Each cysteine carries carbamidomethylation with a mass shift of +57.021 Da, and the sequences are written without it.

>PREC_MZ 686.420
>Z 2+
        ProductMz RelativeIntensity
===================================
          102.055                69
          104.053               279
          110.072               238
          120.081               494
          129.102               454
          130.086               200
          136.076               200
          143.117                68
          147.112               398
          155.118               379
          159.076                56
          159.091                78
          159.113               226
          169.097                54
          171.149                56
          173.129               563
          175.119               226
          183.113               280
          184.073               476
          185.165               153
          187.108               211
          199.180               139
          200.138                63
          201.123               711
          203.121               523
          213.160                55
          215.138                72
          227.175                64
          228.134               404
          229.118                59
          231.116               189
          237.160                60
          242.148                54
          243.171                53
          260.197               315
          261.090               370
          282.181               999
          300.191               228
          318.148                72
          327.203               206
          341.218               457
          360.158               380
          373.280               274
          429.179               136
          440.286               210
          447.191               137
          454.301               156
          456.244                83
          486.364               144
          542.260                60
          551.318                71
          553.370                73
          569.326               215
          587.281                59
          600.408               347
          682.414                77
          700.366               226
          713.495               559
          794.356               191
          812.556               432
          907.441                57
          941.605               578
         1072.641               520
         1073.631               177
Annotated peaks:
147.112 → y_1
260.197 → y_2
373.280 → y_3
486.364 → y_4
600.408 → y_5
713.495 → y_6
812.556 → y_7
941.605 → y_8
1072.641 → y_9
201.123 → b_2
300.191 → b_3
129.102 → y_1-H2O
130.086 → y_1-NH3
243.171 → y_2-NH3
183.113 → b_2-H2O
282.181 → b_3-H2O
542.260 → b_5-H2O
173.129 → a_2
159.113 → SV-CO internal
169.097 → SV-H2O internal
185.165 → VI-CO internal
187.108 → SV internal
199.180 → LL-CO internal
200.138 → IN-CO internal
203.121 → VM-CO internal
213.160 → VI internal
227.175 → LL internal
228.134 → IN internal
229.118 → EV internal
231.116 → VM internal
261.090 → ME internal
318.148 → SVM internal
327.203 → VIN internal
341.218 → INL internal
360.158 → VME internal
440.286 → VINL internal
447.191 → SVME internal
454.301 → INLL internal
456.244 → EVIN internal
102.055 → Imm-E
104.053 → Imm-M
Matches:
1. LSVMEVINLLLK (confidence 99%)
PTMs: none | Elemental formula: C63H114N14O17S | Bonds covered: 10 of 11 | Protein: Uncharacterized protein (NCU02494, Q7SG70) | Protein positions: 2177-2188 | Taxon: Neurospora crassa | Order not fixed by the main ion series: L1-S2

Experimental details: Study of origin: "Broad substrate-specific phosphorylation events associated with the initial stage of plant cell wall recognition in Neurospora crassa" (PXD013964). The sample was prepared from Neurospora crassa. The sample: strain: FGSC 2489; genotype: wild type; medium: Vogel's salts, pre-grown on 2% sucrose; treatment: glucomannodextrins; dose: 2 mM; time: 2 minute. The enzyme used for digestion was trypsin. Mass spectrometer: Q Exactive.